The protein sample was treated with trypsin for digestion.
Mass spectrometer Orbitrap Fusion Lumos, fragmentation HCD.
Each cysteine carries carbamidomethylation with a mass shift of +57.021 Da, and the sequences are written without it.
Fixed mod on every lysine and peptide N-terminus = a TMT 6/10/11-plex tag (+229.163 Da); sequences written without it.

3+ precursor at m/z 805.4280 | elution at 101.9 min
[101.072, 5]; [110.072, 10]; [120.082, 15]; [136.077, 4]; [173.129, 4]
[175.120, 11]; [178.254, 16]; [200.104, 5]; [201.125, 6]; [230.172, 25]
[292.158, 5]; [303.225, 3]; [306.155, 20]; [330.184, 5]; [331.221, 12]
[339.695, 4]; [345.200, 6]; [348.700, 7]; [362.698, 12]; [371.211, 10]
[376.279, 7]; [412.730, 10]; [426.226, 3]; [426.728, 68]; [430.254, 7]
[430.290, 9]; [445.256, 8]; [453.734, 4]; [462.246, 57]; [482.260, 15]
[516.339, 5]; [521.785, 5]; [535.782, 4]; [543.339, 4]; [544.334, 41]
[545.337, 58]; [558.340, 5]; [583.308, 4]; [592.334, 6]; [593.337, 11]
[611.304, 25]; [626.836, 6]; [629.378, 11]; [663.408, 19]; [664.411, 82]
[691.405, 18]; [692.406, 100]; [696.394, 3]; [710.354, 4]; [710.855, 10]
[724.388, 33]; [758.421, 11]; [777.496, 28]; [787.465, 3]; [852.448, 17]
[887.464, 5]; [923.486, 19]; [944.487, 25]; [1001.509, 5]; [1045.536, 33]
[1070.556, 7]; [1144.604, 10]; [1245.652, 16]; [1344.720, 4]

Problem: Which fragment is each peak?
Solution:
* 175.120 = y1 +R
* 445.256 = y4 +AQA
* 558.340 = y5 +L
* 629.378 = y6 +A
* 758.421 = y7 +E
* 887.464 = y8 +E
* 944.487 = y9 +G
* 1045.536 = y10 +T
* 1144.604 = y11 +V
* 1245.652 = y12 +T
* 1344.720 = y13 +V
* 345.200 = b1 +D
* 482.260 = b2 +H
* 611.304 = b3 +E
* 306.155 = b3^2+
* 724.388 = b4 +L
* 362.698 = b4^2+
* 852.448 = b5 +Q
* 426.728 = b5^2+
* 923.486 = b6 +A
* 462.246 = b6^2+
* 1070.556 = b7 +F
* 535.782 = b7^2+
* 453.734 = b6-17^2+
* 626.836 = b9-18^2+
* 583.308 = a3
* 696.394 = a4
* 173.129 = int. VT-28
* 200.104 = int. QA
* 201.125 = int. VT
* 101.072 = imm(Q)
* 110.072 = imm(H)
* 120.082 = imm(F)
* 230.172 = intact tag

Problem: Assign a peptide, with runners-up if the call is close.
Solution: DHELQAFVTVTGEEALAQAR (0.99)

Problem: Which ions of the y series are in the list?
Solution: y1, y4, y5, y6, y7, y8, y9, y10, y11, y12 and y13.

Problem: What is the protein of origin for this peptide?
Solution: Glutamyl-tRNA(Gln) amidotransferase subunit A (gatA, B8FXM3), residues 37 to 56.

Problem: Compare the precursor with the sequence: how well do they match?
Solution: Theoretical m/z 805.4220; mass error +7.5 ppm.